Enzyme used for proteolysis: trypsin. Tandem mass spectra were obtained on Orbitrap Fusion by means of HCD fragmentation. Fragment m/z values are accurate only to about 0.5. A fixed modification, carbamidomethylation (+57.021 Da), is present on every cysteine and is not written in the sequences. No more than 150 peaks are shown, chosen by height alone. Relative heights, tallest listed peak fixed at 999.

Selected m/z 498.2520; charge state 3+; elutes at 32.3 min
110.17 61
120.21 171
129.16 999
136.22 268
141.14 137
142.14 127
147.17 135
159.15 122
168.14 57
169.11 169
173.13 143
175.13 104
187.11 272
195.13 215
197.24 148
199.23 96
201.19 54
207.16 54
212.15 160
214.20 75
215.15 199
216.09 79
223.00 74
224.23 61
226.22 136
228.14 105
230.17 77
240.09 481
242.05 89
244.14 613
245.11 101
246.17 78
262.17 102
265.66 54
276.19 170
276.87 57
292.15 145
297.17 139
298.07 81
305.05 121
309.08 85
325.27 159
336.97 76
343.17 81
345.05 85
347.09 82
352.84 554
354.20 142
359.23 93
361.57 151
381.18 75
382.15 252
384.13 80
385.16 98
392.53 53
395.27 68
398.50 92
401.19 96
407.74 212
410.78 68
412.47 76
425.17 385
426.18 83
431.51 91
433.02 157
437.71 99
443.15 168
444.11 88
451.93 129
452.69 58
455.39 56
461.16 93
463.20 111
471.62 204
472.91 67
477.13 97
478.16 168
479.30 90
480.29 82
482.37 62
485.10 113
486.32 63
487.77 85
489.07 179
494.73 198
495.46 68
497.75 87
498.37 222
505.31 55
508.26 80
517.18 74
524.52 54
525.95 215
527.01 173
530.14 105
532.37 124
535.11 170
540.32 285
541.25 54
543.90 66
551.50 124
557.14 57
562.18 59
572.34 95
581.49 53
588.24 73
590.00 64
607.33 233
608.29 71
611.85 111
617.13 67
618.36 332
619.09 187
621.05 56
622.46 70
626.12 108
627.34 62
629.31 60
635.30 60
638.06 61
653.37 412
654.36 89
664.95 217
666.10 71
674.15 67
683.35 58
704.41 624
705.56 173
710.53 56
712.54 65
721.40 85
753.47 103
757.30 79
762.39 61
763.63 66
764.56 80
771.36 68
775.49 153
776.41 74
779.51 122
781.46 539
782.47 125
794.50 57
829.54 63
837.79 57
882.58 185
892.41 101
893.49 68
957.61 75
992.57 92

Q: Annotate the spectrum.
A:
m/z 120.21: immonium F
m/z 129.16: y1-H2O
m/z 136.22: immonium Y
m/z 147.17: y1
m/z 230.17: a2
m/z 240.09: b2-H2O or y4++
m/z 244.14: y2
m/z 297.17: b3-H2O
m/z 352.84: y6++
m/z 354.20: b4-H2O
m/z 395.27: b8++
m/z 425.17: b5-H2O
m/z 426.18: b5-H2O 13C
m/z 443.15: b5
m/z 478.16: y4
m/z 508.26: b10++
m/z 525.95: y9++
m/z 543.90: b11++
m/z 607.33: y5
m/z 608.29: y5 13C
m/z 618.36: y12++
m/z 704.41: y6
m/z 705.56: y6 13C
m/z 775.49: y7
m/z 776.41: y7 13C

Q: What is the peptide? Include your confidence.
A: EQGGAFKAPEAYPK, 0.99

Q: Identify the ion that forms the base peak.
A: The annotation at m/z 129.16 is y1-H2O, which stands for the last residue (K), charge 1+ after loss of water.